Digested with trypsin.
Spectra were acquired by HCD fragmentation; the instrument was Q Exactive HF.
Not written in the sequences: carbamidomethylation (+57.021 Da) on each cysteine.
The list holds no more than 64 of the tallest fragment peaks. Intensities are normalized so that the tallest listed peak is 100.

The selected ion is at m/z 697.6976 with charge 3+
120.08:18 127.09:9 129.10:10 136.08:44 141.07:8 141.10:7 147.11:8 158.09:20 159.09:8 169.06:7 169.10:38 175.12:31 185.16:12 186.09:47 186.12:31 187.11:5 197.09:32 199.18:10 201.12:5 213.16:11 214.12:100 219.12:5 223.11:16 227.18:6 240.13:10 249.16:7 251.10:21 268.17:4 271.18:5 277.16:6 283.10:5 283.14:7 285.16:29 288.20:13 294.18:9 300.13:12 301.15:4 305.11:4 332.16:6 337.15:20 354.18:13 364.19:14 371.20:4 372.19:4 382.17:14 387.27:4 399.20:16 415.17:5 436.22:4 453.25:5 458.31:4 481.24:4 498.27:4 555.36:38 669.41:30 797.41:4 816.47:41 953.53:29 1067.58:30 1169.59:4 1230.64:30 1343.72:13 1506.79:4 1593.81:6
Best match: VNANVSYLYNHFNPAVLR
Confidence in the match: very strong
Not ruled out: nothing close
Modifications: none
Chemical formula: C96H143N27O26
Monoisotopic mass: 2090.0698 Da
Precursor mass error: +0.6 ppm
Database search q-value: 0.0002
Precursor neutral mass: 2090.071 Da
Stretches of unproven order: V1-N2
Peak annotations: b2 = 214.12 | int NA = 186.09 | imm(Y) = 136.08 | y7 = 816.47 | int PA = 169.10 | y5 = 555.36 | b2-NH3 = 197.09 | y1 = 175.12 | a2 = 186.12 | y6 = 669.41 | y10 = 1230.64 | y9 = 1067.58 | y8 = 953.53 | b3 = 285.16 | int SY = 251.10 | y1-NH3 = 158.09 | imm(F) = 120.08 | b4 = 399.20 | int SY-CO = 223.11 | int SYL = 364.19 | b4-NH3 = 382.17 | y11 = 1343.72 | y2 = 288.20 | int VL-CO = 185.16 | int NAN = 300.13 | int VL = 213.16 | int NPA = 283.14 | int PA-CO = 141.10 | int YL-CO = 249.16 | y13 = 1593.81 | int YL = 277.16 | y2-NH3 = 271.18 | int YNH = 415.17 | int VS = 187.11 | y13++ = 797.41 | b5-NH3 = 481.24 | int PAV = 268.17 | int NVS = 301.15 | y12 = 1506.79 | y3 = 387.27 | a4 = 371.20 | int ANVS = 372.19 | b5 = 498.27 | y4 = 458.31